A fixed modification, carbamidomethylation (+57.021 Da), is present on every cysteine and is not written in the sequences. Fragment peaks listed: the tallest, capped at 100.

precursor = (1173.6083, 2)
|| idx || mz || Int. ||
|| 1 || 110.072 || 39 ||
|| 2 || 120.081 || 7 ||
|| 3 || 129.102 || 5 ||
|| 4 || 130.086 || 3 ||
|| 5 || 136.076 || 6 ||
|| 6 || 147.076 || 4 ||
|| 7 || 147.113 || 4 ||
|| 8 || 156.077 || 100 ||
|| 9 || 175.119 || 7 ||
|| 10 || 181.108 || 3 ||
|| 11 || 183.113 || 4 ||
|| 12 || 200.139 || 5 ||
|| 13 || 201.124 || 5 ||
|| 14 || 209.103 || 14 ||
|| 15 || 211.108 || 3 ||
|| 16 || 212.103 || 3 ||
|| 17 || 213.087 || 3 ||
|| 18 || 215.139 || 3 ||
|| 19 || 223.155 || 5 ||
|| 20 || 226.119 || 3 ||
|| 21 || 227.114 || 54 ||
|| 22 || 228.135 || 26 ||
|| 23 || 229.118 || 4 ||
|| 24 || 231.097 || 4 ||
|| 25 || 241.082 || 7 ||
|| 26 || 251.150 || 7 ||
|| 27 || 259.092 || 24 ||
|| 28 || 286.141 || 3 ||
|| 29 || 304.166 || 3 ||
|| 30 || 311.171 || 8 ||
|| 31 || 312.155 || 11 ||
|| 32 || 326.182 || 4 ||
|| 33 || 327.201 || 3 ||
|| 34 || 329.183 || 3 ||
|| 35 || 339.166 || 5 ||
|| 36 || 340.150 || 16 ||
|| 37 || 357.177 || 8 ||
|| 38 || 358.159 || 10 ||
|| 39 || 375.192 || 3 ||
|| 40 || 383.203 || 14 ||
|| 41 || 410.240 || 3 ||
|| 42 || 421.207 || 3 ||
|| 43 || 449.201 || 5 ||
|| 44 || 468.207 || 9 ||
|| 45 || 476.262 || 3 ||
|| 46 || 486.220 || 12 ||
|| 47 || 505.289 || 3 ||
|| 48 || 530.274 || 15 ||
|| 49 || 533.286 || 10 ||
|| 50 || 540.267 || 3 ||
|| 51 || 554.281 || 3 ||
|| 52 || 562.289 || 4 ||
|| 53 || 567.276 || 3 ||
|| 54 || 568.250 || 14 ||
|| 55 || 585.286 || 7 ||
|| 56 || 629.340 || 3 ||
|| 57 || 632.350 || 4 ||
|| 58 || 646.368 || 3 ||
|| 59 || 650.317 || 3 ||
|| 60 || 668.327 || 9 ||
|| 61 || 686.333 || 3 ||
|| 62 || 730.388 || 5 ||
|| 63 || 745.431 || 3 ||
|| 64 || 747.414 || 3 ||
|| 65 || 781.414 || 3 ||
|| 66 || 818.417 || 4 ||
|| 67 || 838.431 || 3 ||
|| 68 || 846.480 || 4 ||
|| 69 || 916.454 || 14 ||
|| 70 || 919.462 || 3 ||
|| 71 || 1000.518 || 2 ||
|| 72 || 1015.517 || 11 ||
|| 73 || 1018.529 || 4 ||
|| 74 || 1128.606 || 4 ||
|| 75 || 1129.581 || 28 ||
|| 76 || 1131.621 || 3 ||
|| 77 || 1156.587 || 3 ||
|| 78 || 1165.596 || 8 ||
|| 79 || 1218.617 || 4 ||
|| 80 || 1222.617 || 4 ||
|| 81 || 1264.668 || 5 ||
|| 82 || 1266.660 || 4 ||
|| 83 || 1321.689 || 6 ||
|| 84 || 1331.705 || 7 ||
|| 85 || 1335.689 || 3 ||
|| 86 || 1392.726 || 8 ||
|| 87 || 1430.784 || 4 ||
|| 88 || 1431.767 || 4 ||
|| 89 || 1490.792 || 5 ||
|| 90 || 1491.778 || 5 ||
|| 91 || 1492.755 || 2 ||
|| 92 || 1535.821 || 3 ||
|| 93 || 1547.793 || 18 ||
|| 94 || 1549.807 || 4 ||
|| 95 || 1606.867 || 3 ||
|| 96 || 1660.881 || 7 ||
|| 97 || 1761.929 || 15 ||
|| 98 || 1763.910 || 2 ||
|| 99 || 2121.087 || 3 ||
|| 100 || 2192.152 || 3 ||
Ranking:
- EEVQVTLGPQHLVGETVFGVAH: confident
Modifications: none; Molecular formula: C105H164N28O33; Calculated mass: 2345.2016 Da; Precursor error: +0.2 ppm; Intensity explained: 70%; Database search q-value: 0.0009; Precursor neutral mass: 2345.202 Da; Specificity: one end was not made by the enzyme; Stretches of unproven order: P9-H11, G14-E15
Interpreted peaks: 156.077 y1, 227.114 y2, 326.182 y3, 383.203 y4, 530.274 y5, 629.340 y6, 730.388 y7, 916.454 y9, 1015.517 y10, 1128.606 y11, 1490.792 y14, 1547.793 y15, 1660.881 y16, 1761.929 y17, 259.092 b2, 358.159 b3, 486.220 b4, 585.286 b5, 686.333 b6, 1218.617 b11, 1331.705 b12, 209.103 y2-H2O, 241.082 b2-H2O, 340.150 b3-H2O, 468.207 b4-H2O, 567.276 b5-H2O, 668.327 b6-H2O, 781.414 b7-H2O, 838.431 b8-H2O, 231.097 a2, 183.113 internal VT-H2O, 200.139 internal VQ-CO, 201.124 internal VT, 211.108 internal EV-H2O, 215.139 internal TL, 223.155 internal HL-CO, 226.119 internal PQ, 228.135 internal VQ, 229.118 internal EV, 251.150 internal HL, 286.141 internal VGE, 304.166 internal VFG, 311.171 internal QVT-H2O, 327.201 internal VQV, 329.183 internal QVT, 339.166 internal EVQ-H2O, 357.177 internal EVQ, 476.262 internal PQHL, 632.350 internal PQHLVG, 110.072 immonium H, 120.081 immonium F

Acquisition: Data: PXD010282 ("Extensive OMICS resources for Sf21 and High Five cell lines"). Species listed for the study: Spodoptera frugiperda and Trichoplusia ni. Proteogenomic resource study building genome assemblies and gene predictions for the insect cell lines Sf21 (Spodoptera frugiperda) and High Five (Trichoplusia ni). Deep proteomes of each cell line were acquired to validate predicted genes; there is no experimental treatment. Conditions of this sample: strain: Sf21; material: cells; extract: tryptic peptides, high pH reversed-phase prefractionated; method: MaxQuant Andromeda peak list, HCD FTMS. The enzyme used for digestion was trypsin. Fragment peaks have been charge-reduced to 1+ wherever their charge could be determined.